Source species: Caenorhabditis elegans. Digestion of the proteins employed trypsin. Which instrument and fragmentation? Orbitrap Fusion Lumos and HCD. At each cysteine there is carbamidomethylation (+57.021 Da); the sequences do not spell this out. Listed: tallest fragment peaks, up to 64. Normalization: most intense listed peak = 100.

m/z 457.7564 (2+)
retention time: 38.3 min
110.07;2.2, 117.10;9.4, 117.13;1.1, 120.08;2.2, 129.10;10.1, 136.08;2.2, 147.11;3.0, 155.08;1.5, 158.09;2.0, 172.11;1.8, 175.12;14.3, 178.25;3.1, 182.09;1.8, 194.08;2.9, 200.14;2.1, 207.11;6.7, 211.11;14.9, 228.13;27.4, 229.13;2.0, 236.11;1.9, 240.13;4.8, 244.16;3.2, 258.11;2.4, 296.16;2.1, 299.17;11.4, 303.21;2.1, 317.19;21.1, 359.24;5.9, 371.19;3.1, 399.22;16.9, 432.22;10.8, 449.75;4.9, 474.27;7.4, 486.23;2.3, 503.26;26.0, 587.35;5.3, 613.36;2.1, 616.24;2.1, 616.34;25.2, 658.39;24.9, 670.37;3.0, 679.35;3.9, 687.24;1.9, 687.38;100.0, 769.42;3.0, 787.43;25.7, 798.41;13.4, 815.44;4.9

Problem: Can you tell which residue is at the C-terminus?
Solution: It is arginine (R).

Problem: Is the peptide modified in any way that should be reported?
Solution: No modifications to list.

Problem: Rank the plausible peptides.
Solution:
1. VQAAQEIR | 0.95

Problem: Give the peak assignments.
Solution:
m/z 687.38: y6
m/z 228.13: b2
m/z 616.34: y5
m/z 399.22: y7-H2O²⁺
m/z 211.11: b2-NH3
m/z 175.12: y1
m/z 798.41: y7-NH3
m/z 299.17: b3
m/z 815.44: y7
m/z 371.19: internal-QEI
m/z 258.11: internal-QE
m/z 200.14: a2
m/z 158.09: y1-NH3

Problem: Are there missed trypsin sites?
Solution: Missed sites: 0.

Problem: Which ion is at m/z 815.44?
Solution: It is y7 at m/z 815.44: the last 7 residues (QAAQEIR), charge 1+.